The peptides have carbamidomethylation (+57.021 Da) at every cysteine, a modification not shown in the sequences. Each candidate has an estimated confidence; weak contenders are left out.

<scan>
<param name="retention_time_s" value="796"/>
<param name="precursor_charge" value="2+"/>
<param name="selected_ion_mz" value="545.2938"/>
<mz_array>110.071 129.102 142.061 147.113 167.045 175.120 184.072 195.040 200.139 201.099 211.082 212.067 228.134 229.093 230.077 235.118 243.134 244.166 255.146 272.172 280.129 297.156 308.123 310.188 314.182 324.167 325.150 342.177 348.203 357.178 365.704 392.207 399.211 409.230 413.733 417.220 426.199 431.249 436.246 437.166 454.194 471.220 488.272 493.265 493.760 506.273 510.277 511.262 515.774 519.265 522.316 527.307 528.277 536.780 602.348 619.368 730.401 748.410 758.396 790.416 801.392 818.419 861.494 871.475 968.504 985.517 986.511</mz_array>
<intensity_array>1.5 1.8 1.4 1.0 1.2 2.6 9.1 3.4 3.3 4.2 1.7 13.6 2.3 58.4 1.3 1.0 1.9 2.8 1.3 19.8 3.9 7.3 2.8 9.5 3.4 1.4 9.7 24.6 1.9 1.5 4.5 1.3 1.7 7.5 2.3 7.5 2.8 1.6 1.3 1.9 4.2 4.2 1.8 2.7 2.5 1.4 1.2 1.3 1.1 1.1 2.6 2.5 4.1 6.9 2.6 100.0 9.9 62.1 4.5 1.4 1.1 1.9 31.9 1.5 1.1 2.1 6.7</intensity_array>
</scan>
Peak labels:
- 175.12: y1 +R
- 272.17: y2 +P
- 409.23: y3 +H
- 522.32: y4 +I
- 619.37: y5 +P
- 310.19: y5(2+)
- 748.41: y6 +E
- 861.49: y7 +I
- 431.25: y7(2+)
- 488.27: y8(2+) +N
- 229.09: b2 +NN
- 342.18: b3 +I
- 471.22: b4 +E
- 818.42: b7 +PIH
- 255.15: y2-NH3
- 392.21: y3-NH3
- 730.40: y6-H2O
- 365.70: y6-H2O(2+)
- 211.08: b2-H2O
- 212.07: b2-NH3
- 324.17: b3-H2O
- 325.15: b3-NH3
- 454.19: b4-NH3
- 801.39: b7-NH3
- 201.10: a2
- 314.18: a3
- 790.42: a7
- 536.78: parent-NH3(2+)
- 200.14: int NI-CO
- 228.13: int NI
- 235.12: int HP
- 243.13: int IE
- 348.20: int PIH
- 357.18: int NIE
- 110.07: immonium H
Top candidate: NNIEPIHPR
Conf.: 99%
Also possible: n/a
PTMs: none
Chemical formula: C47H76N16O14
Calculated monoisotopic mass: 1088.5727 Da
Intensity explained: 82%
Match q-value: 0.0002
Protein's organism: Vibrio cholerae
Observed mass: 1088.573 Da
Order taken from the database: none

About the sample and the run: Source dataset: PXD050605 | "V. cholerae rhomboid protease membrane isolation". Species sampled: Vibrio cholerae O1 biovar El Tor str. N16961. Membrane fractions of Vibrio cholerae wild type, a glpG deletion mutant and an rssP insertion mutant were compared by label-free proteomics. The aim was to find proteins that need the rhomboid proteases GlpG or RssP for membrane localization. Conditions of this sample: strain: N16961; material: membrane fraction; fraction: gel band 10. The enzyme used for digestion was trypsin. Measured on Orbitrap Fusion Lumos.